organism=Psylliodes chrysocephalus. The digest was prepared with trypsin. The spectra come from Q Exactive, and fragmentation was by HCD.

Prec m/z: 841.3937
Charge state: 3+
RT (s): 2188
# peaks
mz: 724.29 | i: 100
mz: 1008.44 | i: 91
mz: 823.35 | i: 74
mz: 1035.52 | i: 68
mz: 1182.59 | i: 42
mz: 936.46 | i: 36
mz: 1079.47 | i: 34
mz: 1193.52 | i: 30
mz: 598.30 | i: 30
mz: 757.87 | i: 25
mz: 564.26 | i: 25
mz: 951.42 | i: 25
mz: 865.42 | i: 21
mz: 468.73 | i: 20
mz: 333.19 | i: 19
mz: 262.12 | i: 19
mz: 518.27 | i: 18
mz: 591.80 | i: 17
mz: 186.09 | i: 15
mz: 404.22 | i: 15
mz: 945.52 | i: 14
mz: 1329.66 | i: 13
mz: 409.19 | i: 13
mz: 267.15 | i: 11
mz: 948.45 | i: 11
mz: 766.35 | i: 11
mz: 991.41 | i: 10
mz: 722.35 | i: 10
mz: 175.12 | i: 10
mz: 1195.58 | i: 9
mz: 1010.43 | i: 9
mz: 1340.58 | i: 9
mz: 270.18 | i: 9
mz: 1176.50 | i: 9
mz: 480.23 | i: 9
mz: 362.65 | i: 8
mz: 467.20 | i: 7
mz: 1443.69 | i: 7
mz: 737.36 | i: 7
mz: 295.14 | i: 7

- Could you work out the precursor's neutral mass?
  The expression (m/z − 1.00728) × 3 evaluates to 2521.159 Da.

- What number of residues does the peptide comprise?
  The peptide has 23 residues.

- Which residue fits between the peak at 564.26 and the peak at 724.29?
  The residue mass of cysteine (C) with carbamidomethylation is 160.03, which matches the gap of 160.03.

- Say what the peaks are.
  [(175.12, "y1"), (333.19, "y3"), (404.22, "y4"), (564.26, "y5"), (724.29, "y6"), (362.65, "y6++"), (823.35, "y7"), (951.42, "y8"), (1008.44, "y9"), (1079.47, "y10"), (1193.52, "y11"), (1340.58, "y12"), (270.18, "b3"), (737.36, "b7"), (865.42, "b8"), (936.46, "b9"), (468.73, "b9++"), (1035.52, "b10"), (518.27, "b10++"), (1182.59, "b11"), (591.80, "b11++"), (1329.66, "b12"), (1443.69, "b13"), (722.35, "b13++"), (757.87, "b14++"), (467.20, "y8-H2O++"), (991.41, "y9-NH3"), (186.09, "int NA"), (262.12, "int FN"), (267.15, "int FF-CO"), (295.14, "int FF"), (409.19, "int FFN"), (480.23, "int FFNA")]

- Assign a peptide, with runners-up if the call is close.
  VAVENSHQAVFFNAGQVC[Carbamidomethyl]C[Carbamidomethyl]AGTR
Est. probability: 99%